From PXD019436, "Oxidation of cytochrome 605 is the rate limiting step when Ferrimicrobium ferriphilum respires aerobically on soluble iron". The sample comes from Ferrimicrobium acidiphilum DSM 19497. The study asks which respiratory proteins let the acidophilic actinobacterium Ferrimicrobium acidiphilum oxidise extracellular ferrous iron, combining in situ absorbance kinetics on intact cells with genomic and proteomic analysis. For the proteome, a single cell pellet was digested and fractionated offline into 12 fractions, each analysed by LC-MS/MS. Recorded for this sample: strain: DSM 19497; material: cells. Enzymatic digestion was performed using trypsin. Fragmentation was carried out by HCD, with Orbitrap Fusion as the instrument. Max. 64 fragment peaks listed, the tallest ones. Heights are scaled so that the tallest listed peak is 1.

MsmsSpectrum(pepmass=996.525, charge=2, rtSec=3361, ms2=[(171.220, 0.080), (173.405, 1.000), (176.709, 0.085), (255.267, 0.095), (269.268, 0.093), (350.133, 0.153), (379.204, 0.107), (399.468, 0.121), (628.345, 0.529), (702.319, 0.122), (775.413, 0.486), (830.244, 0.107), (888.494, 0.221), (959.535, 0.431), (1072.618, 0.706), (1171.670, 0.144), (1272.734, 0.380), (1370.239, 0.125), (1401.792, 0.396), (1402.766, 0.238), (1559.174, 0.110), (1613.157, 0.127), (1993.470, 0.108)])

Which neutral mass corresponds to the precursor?
Neutral mass = 2 × (m/z − 1.00728) = 1991.035 Da.

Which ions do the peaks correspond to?
628.345 (y6), 775.413 (y7), 888.494 (y8), 959.535 (y9), 1072.618 (y10), 1171.670 (y11), 1272.734 (y12), 1401.792 (y13), 350.133 (b3), 702.319 (b7-H2O)

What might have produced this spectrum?
SFDAGLETVLALFPELGGR
How sure: confident, 99%

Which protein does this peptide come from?
High-affinity branched-chain amino acid transport ATP-binding protein LivF (livF4, A0A0D8FT04), residues 111 to 129.

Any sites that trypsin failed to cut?
Missed sites: 0.

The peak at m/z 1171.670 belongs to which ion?
The peak at m/z 1171.670 is assigned to y11, which represents the last 11 residues (VLALFPELGGR), charge 1+.

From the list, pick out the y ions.
y6, y7, y8, y9, y10, y11, y12 and y13.